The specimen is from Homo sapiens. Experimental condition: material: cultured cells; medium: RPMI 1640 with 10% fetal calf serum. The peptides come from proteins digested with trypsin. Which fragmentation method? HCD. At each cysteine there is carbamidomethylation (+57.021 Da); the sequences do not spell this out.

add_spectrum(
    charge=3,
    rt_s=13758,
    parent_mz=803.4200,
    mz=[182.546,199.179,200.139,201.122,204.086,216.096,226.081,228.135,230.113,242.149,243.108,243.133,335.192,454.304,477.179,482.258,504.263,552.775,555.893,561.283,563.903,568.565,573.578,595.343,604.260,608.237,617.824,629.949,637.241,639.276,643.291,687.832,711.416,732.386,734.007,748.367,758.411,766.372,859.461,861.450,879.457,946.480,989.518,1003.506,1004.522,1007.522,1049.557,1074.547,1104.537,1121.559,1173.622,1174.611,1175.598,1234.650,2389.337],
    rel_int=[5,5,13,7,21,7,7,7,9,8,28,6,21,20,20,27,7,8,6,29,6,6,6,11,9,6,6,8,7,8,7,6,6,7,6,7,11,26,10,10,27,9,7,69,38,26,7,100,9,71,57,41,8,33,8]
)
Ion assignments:
- 335.192: y3 +STK
- 482.258: y4 +F
- 595.343: y5 +L
- 758.411: y6 +Y
- 859.461: y7 +T
- 946.480: y8 +S
- 1003.506: y9 +G
- 1074.547: y10 +A
- 1173.622: y11 +V
- 766.372: b7
- 879.457: b8 +I
- 1007.522: b9 +Q
- 1121.559: b10 +N
- 1234.650: b11 +I
- 748.367: b7-H2O
- 861.450: b8-H2O
- 989.518: b9-H2O
- 1104.537: b10-NH3
- 200.139: internal-NI-CO
- 216.096: internal-AGS
- 228.135: internal-NI
- 242.149: internal-IQ
- 243.108: internal-QN
Peptide matches:
- FPLGSYTIQNIVAGSTYLFSTK selected as M+1 | highly likely
Modifications: none
Chemical formula: C113H171N25O33
Share of listed intensity explained: 63%
From protein: Leucyl-cystinyl aminopeptidase (LNPEP, Q9UIQ6)
Taxon: Homo sapiens
Observed mass: 2407.238 Da (M+1 peak)